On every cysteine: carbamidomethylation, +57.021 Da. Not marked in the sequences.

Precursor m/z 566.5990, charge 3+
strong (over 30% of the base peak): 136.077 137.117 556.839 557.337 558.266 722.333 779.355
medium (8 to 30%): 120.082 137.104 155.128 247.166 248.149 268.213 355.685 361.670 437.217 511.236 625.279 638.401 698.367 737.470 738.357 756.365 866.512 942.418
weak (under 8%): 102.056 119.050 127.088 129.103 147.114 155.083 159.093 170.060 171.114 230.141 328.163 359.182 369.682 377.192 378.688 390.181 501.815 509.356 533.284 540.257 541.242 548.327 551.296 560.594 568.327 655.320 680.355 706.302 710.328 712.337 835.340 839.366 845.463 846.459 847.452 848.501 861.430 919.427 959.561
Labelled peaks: 147.114 y1 | 511.236 y4 | 625.279 y5 | 722.333 y6 | 361.670 y6 2+ | 779.355 y7 | 390.181 y7 2+ | 942.418 y8 | 558.266 b5 | 655.320 b6 | 328.163 b6 2+ | 756.365 b7 | 378.688 b7 2+ | 919.427 b8 | 129.103 y1-H2O | 540.257 b5-H2O | 541.242 b5-NH3 | 738.357 b7-H2O | 369.682 b7-H2O 2+ | 560.594 p-H2O 3+ | 127.088 internal GP-CO | 155.083 internal GP | 120.082 immonium F | 136.077 immonium Y
Candidates: {"QRGTDPTYGPNGCFK": "99%"}
Modifications: only the fixed ones
Chemical formula: C72H108N22O24S
Calculated mass: 1696.7628 Da
Precursor error: +7.3 ppm
Backbone bonds with an ion: 8 of 14
From protein: Inhibitor of nuclear factor kappa-B kinase subunit beta (IKBKB, O14920)
Location: 287-301
Observed mass: 1696.775 Da
Order not fixed by the main ion series: Q1-D5, G12-F14

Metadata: Sample organism: Homo sapiens. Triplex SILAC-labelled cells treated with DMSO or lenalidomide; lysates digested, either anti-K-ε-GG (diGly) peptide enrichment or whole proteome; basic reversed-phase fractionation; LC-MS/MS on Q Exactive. Sample conditions: extract: whole proteome; method: triplex SILAC (light/medium/heavy), basic reversed-phase fractionation, Q Exactive; silac mix: light DMSO, medium lenalidomide 1 uM, heavy lenalidomide 10 uM; fraction: 16. Digested with trypsin. The fragments were produced by HCD.